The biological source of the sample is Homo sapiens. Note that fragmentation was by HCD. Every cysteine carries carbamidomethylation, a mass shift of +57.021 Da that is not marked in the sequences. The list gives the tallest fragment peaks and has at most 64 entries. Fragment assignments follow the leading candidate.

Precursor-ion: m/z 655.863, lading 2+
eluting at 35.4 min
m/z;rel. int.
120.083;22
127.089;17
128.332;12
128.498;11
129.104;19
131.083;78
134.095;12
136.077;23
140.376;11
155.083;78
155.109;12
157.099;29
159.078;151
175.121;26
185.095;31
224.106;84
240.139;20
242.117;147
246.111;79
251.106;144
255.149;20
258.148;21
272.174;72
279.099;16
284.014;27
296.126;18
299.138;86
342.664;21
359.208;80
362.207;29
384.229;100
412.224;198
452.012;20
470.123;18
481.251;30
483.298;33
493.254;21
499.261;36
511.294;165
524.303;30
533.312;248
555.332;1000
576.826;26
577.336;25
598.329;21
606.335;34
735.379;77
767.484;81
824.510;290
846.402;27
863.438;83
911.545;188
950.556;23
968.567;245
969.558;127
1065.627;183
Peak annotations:
| m/z | ion |
|---|---|
| 127.089 | int(PG-CO) |
| 131.083 | a2 |
| 155.083 | int(PG) |
| 157.099 | int(SP-CO) |
| 159.078 | b2 |
| 175.121 | y1 |
| 185.095 | int(SP) |
| 224.106 | int(SPG-H2O) |
| 240.139 | int(SGI-H2O) |
| 242.117 | int(SPG) |
| 246.111 | b3 |
| 255.149 | y2-NH3 |
| 258.148 | int(SGI) |
| 272.174 | y2 |
| 299.138 | int(PGSG) |
| 359.208 | y3 |
| 412.224 | int(PGSGI) |
| 511.294 | int(PGSGIV) |
| 524.303 | y11-H2O++ |
| 533.312 | y11++ |
| 555.332 | y5 |
| 576.826 | y12++ |
| 767.484 | y7 |
| 824.510 | y8 |
| 911.545 | y9 |
| 950.556 | y10-H2O |
| 968.567 | y10 |
| 1065.627 | y11 |
Possible sequences:
1. SASPGSGIVPVSPR | 0.99
Modifications: none | Theoretical neutral mass: 1309.6990 Da | Intensity explained: 78% | Bonds covered: 10 of 13 | Protein: Transcription factor E2F8 (E2F8, A0AVK6) | Protein's organism: Homo sapiens | Precursor neutral mass: 1309.711 Da